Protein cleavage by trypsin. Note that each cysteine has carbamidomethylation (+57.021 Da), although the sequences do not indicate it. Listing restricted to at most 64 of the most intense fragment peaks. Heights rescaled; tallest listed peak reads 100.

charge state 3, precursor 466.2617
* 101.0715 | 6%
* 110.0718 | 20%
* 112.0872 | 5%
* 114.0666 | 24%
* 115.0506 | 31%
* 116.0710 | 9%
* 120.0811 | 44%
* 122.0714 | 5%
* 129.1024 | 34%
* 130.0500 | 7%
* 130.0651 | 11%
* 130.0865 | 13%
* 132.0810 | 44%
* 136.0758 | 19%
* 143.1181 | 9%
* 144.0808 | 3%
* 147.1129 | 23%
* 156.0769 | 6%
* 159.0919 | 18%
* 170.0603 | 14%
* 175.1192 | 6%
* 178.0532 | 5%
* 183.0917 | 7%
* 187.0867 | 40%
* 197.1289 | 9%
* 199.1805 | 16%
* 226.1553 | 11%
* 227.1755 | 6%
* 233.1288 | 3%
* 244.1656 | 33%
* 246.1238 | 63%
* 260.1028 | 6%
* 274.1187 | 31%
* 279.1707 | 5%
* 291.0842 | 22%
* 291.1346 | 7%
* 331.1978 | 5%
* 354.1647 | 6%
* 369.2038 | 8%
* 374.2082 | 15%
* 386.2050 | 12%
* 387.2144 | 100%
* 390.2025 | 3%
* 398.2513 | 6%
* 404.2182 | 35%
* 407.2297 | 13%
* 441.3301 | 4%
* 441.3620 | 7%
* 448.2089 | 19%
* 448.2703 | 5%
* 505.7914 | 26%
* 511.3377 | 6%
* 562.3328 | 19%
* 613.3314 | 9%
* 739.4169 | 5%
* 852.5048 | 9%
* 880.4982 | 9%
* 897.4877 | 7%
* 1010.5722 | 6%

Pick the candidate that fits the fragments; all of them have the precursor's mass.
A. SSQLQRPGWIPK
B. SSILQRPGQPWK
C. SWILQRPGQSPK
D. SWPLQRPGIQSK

C fits best. Matched fragment ions of the b and y series: 2 for A, 1 for B, 9 for C and 3 for D.

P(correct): 0.99
Interpreted peaks:
147.1129,y1
244.1656,y2
331.1978,y3
613.3314,y6
897.4877,y8
1010.5722,y9
505.7914,y9^2
562.3328,y10^2
274.1187,b2
129.1024,y1-18
130.0865,y1-17
226.1553,y2-18
246.1238,a2
398.2513,LQR internal
511.3377,ILQR internal
101.0715,Imm-Q
112.0872,Imm-R-17
159.0919,Imm-W